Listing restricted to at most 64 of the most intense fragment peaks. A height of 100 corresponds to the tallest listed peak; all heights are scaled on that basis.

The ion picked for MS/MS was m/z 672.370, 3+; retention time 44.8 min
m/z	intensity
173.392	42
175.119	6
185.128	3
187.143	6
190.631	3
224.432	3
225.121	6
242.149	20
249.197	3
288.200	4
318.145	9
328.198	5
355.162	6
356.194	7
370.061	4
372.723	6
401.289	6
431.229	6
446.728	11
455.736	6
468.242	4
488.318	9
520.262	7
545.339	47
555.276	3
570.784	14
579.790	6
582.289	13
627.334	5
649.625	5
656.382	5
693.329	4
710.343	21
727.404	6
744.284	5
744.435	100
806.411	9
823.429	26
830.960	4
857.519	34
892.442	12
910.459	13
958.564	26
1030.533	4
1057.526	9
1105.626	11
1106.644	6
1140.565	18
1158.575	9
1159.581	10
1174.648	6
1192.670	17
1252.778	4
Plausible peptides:
#1 LQNPEQISFTIAQGSLLR (near certain)
Chemical formula: C89H147N25O28
Monoisotopic mass: 2014.0847 Da
Bonds covered: 14 of 17
Protein: L,D-transpeptidase catalytic domain (FEAC_15050, A0A0D8FTX7)
Position in protein: 133-150
Species: Ferrimicrobium acidiphilum
Order taken from the database: L1-Q2, P4-E5, A12-Q13
Fragment annotation:
ion	m/z
y7	744.435
y5	545.339
y8	857.519
y9	958.564
b7	823.429
b6	710.343
b2	242.149
b10-H2O	1140.565
y11	1192.670
b5	582.289
b8	910.459
b8-H2O	892.442
y10	1105.626
b10 isotope	1159.581
b9	1057.526
b10	1158.575
y4	488.318
b7-NH3	806.411
b3	356.194
y7 2+	372.723
y11-H2O	1174.648
y1	175.119
int(PEQ)	355.162
y7-NH3	727.404
b2-NH3	225.121
y3	401.289
a3	328.198
y2	288.200
int(PEQI)	468.242
b6-NH3	693.329
int(PEQIS)	555.276
int(IA)	185.128

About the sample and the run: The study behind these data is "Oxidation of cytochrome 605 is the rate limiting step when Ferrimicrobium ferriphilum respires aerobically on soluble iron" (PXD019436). The sample analysed here came from Ferrimicrobium acidiphilum DSM 19497. Experimental condition: run type: fraction series; strain: DSM 19497; material: cells; fraction: basic reverse phase fraction 02. The digesting enzyme was trypsin. Instrument: Orbitrap Fusion (fragmentation by HCD).